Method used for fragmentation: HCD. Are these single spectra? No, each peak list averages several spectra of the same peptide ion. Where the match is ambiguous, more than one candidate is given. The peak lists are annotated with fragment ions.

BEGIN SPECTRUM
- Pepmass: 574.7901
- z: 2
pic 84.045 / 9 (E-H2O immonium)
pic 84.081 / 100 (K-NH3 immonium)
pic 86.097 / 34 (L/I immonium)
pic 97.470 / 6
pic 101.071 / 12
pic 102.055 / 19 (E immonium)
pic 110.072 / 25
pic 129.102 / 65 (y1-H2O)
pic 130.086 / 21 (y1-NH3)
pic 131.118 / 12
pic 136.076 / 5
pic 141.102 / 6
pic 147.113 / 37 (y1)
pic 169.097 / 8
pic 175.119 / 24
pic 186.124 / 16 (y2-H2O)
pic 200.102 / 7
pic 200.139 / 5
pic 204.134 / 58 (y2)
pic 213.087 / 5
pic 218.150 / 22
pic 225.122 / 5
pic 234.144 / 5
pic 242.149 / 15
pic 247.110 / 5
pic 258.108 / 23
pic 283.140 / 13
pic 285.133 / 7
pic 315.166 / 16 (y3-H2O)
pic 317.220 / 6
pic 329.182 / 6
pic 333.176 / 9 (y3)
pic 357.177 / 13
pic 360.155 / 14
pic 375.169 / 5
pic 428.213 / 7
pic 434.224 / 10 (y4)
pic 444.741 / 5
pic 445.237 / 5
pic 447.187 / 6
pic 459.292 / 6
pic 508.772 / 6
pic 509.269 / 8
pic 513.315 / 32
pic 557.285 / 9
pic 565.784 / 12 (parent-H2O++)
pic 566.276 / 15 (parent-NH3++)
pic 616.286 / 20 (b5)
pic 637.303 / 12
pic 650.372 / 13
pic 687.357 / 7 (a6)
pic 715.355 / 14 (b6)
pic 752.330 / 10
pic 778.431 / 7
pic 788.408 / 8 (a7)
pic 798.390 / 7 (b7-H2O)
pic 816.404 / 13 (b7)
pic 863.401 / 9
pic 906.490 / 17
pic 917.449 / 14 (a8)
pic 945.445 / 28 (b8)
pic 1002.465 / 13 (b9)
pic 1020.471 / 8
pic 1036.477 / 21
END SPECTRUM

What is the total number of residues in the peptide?
The peptide is 10 residues long.

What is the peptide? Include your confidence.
{"RLGC(+57.02)EVTEGK": "99%"}

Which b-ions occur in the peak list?
b5, b6, b7, b8 and b9.

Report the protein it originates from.
Phenylalanine--tRNA ligase beta subunit (pheT, P07395), residues 432 to 441.